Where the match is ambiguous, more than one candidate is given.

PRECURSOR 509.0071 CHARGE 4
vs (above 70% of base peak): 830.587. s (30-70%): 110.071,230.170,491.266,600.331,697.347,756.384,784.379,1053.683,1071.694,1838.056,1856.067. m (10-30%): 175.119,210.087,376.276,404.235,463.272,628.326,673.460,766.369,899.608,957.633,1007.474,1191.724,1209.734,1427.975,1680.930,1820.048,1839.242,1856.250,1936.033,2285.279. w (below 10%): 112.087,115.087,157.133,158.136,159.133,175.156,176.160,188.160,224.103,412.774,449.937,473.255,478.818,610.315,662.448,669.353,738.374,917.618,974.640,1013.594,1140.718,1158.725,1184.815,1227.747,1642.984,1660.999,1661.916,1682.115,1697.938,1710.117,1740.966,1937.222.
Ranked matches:
1. (+229.16)-SSSHS(+79.97)SPGS(+79.97)PK(+229.16)K(+229.16) | 55%
2. (+229.16)-SSSHSS(+79.97)PGS(+79.97)PK(+229.16)K(+229.16) | 30%
3. (+229.16)-SSSHS(+79.97)S(+79.97)PGSPK(+229.16)K(+229.16) | 10%
Protein: Zinc finger CCHC domain-containing protein 8 (ZCCHC8, Q6NZY4)
Residues: 419-430
Taxon: Homo sapiens
Precursor neutral mass: 2031.999 Da
Interpreted peaks (top candidate): y1 (376.276), y3 (830.587), b2 (404.235), b3 (491.266), b4 (628.326), y4-H3PO4 (899.608), y5-H3PO4++ (478.818), y6-H3PO4 (1053.683), y7-H3PO4 (1140.718), b3-H2O (473.255), b4-H2O (610.315), b5-H3PO4 (697.347), b6-H3PO4 (784.379), a3 (463.272), a4 (600.331), immonium H (110.071), tag ion (230.170)

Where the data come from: Sample species: Homo sapiens. The sample: strain: SPC2 induced pluripotent stem cell line; material: iPSC-derived alveolar epithelial type 2 cells; time: day 113 of differentiation; medium: CK+DCI medium, 3D Matrigel alveolospheres. Protease used: trypsin. MS instrument: Q Exactive HF-X. Charge deconvolution was applied to those fragments whose charge was readable.